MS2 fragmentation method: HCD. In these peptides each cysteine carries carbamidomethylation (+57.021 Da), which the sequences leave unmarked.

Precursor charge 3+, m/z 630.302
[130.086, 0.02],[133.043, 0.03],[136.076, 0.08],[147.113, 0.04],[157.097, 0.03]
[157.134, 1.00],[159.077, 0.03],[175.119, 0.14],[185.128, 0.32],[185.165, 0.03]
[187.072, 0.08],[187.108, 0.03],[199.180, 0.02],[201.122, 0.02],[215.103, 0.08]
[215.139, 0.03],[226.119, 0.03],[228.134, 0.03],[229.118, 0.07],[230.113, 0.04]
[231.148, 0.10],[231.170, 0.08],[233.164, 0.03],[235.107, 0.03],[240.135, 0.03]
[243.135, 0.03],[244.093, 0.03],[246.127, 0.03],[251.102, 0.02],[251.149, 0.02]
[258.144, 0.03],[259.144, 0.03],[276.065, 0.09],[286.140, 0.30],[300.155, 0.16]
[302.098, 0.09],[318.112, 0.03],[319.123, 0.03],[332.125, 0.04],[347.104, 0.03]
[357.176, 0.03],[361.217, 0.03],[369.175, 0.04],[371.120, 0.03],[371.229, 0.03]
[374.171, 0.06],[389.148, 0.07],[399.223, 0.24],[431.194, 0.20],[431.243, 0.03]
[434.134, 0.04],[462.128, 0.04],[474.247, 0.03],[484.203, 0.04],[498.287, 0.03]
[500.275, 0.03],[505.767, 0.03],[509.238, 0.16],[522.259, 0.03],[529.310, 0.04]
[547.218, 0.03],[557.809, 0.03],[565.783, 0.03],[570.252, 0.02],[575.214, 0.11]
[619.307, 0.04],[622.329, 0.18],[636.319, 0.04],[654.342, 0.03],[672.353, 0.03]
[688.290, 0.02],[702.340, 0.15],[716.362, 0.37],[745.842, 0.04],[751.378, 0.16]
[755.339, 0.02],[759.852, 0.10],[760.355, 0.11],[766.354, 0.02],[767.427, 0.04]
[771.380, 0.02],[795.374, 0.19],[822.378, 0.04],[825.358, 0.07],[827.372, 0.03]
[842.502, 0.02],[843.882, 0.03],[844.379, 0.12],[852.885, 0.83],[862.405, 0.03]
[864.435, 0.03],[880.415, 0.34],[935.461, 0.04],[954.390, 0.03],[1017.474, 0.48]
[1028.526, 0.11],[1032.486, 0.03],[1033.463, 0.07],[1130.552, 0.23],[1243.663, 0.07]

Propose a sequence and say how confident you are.
AIDADCLLHEENFSVR
Certainty: confident

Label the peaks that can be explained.
133.043 imm C(cam)
157.134 a2
159.077 int. DA-CO
175.119 y1
185.128 b2
187.072 int. DA
187.108 int. SV
201.122 int. ID-CO
229.118 int. ID
235.107 int. FS
244.093 int. EN
251.149 int. LH
276.065 int. DC
300.155 b3
302.098 int. DAD
347.104 int. ADC
361.217 y3
389.148 int. DCL
462.128 int. DADC
509.238 y8^2
565.783 y9^2
622.329 y5
702.340 y11^2
751.378 y6
759.852 y12^2
760.355 y12^2 isotope
795.374 y13^2
843.882 y14-H2O^2
844.379 y14-NH3^2
852.885 y14^2
862.405 y7-H2O
880.415 y7
1017.474 y8
1130.552 y9

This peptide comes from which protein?
Transcription factor 20 (TCF20, Q9UGU0), residues 1913 to 1928.

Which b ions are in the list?
b2 and b3.

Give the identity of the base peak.
Assignment for m/z 157.134: a2, i.e. the first 2 residues (AI), charge 1+, minus CO.